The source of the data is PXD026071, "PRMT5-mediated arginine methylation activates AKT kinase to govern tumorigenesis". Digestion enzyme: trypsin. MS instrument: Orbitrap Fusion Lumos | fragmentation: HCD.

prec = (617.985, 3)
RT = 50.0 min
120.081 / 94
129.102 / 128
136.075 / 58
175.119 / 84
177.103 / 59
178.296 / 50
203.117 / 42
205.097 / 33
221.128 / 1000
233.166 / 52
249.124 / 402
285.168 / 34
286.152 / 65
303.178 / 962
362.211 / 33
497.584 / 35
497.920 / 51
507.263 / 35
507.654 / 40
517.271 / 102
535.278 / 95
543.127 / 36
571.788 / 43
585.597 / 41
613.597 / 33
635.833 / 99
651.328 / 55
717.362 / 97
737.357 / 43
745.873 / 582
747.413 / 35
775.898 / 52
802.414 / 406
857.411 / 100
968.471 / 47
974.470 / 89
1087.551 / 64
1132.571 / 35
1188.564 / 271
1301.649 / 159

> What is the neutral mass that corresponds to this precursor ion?
M = (m/z − 1.00728) × 3 = 1850.933 Da.

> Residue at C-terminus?
R, that is, arginine.

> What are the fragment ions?
120.08: immonium F, 136.08: immonium Y, 175.12: y1, 221.13: a2, 249.12: b2, 285.17: y2-18, 286.15: y2-17, 303.18: y2, 362.21: b3, 497.58: y12(3+), 497.92: y12(3+) isotope, 507.26: y8(2+), 517.27: y4, 535.28: y13(3+), 571.79: y9(2+), 635.83: y10(2+), 717.36: y11(2+), 737.36: y12-17(2+), 745.87: y12(2+), 802.41: y13(2+), 857.41: y7

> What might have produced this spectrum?
1. TFIGYKERPQDVDQR, 99%